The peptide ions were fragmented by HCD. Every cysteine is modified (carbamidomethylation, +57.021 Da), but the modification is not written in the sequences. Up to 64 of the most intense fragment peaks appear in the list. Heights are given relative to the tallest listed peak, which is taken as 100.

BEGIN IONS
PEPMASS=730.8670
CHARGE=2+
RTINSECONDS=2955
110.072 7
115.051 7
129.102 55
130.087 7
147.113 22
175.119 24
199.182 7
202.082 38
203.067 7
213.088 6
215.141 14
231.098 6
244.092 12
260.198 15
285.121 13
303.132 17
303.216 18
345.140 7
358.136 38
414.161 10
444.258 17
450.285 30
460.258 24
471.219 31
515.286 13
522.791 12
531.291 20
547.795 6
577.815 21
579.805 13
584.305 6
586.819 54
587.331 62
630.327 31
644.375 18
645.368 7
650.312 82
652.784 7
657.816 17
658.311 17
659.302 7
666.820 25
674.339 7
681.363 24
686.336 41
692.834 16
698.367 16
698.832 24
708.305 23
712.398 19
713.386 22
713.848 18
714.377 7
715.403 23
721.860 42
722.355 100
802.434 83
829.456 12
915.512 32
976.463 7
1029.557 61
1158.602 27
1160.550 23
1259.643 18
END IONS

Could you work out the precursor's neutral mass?
In daltons, 1459.719, from (m/z − 1.00728) × 2.

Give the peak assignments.
110.072 Imm-H, 129.102 y1-H2O, 130.087 y1-NH3, 147.113 y1, 202.082 b2, 213.088 TE-H2O internal, 231.098 TE internal, 244.092 EN internal, 285.121 b3-H2O, 303.132 b3, 303.216 y2, 345.140 NTE internal, 414.161 b4-H2O, 450.285 y3, 515.286 y8++, 579.805 y9++, 587.331 y4, 630.327 y10++, 657.816 b11++, 658.311 b11++ isotope, 659.302 b6, 698.367 y5-NH3, 715.403 y5, 721.860 precursor-H2O++, 722.355 precursor-NH3++, 802.434 y6, 915.512 y7, 1029.557 y8, 1158.602 y9, 1259.643 y10

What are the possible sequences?
SNTENLSQHFRK
Probability correct: 99%

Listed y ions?
y1, y2, y3, y4, y5, y6, y7, y8, y9 and y10.